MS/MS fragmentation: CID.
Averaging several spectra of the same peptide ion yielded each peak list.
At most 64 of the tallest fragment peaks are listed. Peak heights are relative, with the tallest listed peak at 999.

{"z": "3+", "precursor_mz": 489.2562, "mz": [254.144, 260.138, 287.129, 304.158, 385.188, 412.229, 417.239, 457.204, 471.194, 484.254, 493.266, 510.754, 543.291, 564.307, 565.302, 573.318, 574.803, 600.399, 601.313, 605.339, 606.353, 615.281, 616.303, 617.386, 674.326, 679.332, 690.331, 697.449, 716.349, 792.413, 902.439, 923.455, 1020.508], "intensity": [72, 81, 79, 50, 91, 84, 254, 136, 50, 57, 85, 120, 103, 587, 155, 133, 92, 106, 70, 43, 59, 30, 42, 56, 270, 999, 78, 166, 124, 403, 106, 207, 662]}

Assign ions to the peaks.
{"304.158": "y_2 +ER", "417.239": "y_3 +L", "564.307": "y_4 +F", "679.332": "y_5 +D", "792.413": "y_6 +I", "923.455": "y_7 +M", "1020.508": "y_8 +P", "510.754": "y_8^2+", "574.803": "y_9^2+ +K", "543.291": "b_5", "674.326": "b_6 +M", "902.439": "b_8 +ID", "287.129": "y_2-17", "260.138": "int. MK", "457.204": "int. PMID", "565.302": "y_4 M+1"}

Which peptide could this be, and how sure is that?
1) SVMKPMIDFLER [0.99]

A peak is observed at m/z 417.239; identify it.
Ion: y_3. m/z: 417.239. Corresponds to the last 3 residues (LER), charge 1+.

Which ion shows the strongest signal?
The peak at m/z 679.332 belongs to y_5, i.e. the last 5 residues (DFLER), charge 1+.